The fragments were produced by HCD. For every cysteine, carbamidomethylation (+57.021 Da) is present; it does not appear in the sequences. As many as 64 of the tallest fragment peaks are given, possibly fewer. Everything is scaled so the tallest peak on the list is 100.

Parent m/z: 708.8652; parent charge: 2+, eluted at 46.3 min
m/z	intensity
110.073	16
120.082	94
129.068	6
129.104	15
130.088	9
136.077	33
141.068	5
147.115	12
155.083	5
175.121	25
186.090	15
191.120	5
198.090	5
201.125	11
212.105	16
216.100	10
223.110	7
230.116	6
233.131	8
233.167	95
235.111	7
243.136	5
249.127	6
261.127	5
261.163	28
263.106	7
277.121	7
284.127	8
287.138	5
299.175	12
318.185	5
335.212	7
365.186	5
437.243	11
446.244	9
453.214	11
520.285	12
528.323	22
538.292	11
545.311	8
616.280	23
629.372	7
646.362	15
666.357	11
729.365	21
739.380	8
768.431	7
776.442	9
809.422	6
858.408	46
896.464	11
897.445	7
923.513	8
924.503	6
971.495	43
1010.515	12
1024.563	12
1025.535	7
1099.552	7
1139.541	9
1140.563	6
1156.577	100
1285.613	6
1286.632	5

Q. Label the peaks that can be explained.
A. y1+ +R (175.121), y3+ +YD (453.214), y4+ +Y (616.280), y5+ +L (729.365), y5++ (365.186), y6+ +E (858.408), y7+ +I (971.495), y8+ +Q (1099.552), y9+ +G (1156.577), b2+ +FI (261.163), b3+ +G (318.185), b4+ +Q (446.244), y9-NH3+ (1139.541), a2+ (233.167), GQ internal (186.090), IE internal (243.136), IGQ internal (299.175), imm(F) (120.082), imm(Y) (136.077)

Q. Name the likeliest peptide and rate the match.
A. FIGQIELYYDR
Chance of being right: 0.99

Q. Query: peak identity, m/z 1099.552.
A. For m/z 1099.552, the assignment is y8+: the last 8 residues (QIELYYDR), charge 1+.

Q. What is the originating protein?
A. Vacuolar protein sorting-associated protein 26B (VPS26B, Q4G0F5), residues 70 to 80.